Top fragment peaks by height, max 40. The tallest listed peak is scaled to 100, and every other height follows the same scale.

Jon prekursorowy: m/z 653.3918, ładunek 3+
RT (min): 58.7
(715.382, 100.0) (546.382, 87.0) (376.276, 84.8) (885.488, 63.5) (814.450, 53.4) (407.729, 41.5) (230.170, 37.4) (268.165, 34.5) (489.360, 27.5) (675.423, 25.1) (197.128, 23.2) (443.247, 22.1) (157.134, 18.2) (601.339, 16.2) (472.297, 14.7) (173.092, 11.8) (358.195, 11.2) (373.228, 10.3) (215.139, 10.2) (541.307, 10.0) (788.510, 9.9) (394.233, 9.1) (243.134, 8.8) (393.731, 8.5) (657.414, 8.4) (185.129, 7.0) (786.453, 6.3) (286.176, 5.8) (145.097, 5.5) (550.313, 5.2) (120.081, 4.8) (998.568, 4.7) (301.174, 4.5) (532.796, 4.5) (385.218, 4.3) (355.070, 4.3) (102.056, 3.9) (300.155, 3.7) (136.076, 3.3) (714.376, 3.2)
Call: [+229.1629]-E[+14.0157]VENVAITALEGLK[+229.1629], 90%
Share of listed intensity explained: 83% | Backbone bonds with an ion: 12 of 13 | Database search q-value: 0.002 | From protein: Creatine kinase S-type, mitochondrial (Ckmt2, Q6P8J7) | Residues: 187-200 | Stretches of unproven order: T8-A9
Peaks accounted for: 376.28 (y1), 489.36 (y2), 546.38 (y3), 675.42 (y4), 788.51 (y5), 373.23 (b1), 472.30 (b2), 601.34 (b3), 715.38 (b4), 814.45 (b5), 885.49 (b6), 998.57 (b7), 657.41 (y4-H2O), 786.45 (a5), 145.10 (TA-CO internal), 157.13 (AI-CO internal), 173.09 (TA internal), 185.13 (AI internal), 197.13 (IT-H2O internal), 215.14 (IT internal), 243.13 (LE internal), 268.17 (AIT-H2O internal), 286.18 (AIT internal), 300.16 (LEG internal), 102.06 (Imm-E), 230.17 (tag ion)

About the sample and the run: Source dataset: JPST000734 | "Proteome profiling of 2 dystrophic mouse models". Organism: Mus musculus. Sample details: strain: C57BL/6 background; material: tibialis anterior muscle; health: mixed: healthy and Duchenne muscular dystrophy models; multiplexed genotypes: wild type, mdx, mdx52 (3 mice each); fraction: IEF fraction 52. For digestion, trypsin was used. Peptides were fragmented with HCD and the spectra were recorded on Q Exactive.